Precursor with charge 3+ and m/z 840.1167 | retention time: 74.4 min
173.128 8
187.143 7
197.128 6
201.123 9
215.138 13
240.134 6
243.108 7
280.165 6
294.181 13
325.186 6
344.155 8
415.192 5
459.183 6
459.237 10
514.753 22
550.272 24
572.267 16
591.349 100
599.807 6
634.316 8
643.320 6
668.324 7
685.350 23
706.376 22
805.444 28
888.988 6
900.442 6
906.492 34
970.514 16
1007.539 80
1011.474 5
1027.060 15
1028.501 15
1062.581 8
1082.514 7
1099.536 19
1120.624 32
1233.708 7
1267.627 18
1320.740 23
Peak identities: 294.181 y2 +FK; 591.349 y5 +PSI; 706.376 y6 +D; 805.444 y7 +V; 906.492 y8 +T; 1007.539 y9 +T; 1120.624 y10 +I; 1233.708 y11 +L; 1320.740 y12 +S; 215.138 b2 +IT; 572.267 b5 +QND; 685.350 b6 +I; 900.442 b8 +TN; 1028.501 b9 +Q; 1099.536 b10 +A; 197.128 b2-H2O; 325.186 b3-H2O; 668.324 b6-NH3; 1011.474 b9-NH3; 1082.514 b10-NH3; 1267.627 b12-H2O; 187.143 a2; 173.128 int SL-CO; 201.123 int SL; 243.108 int QN; 344.155 int TQN; 415.192 int TNQA; 459.183 int TQND
Suggested sequence: ITQNDITNQAVSLITTVDPSIFK
Chance of being right: 99%
Alternative assignments: n/a
Theoretical neutral mass: 2517.3326 Da
Mass error: -1.7 ppm
Explained intensity: 80%
Bonds covered: 15 of 22
Species: Drosophila melanogaster
Measured neutral mass: 2517.328 Da
Order not fixed by the main ion series: I1-T2, Q3-D5, T7-N8, P19-I21, F22-K23

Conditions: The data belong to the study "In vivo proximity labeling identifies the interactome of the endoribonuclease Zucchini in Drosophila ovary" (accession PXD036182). Species: Drosophila melanogaster. The peptides result from digestion with trypsin. Instrument: Orbitrap Eclipse; fragmentation: HCD.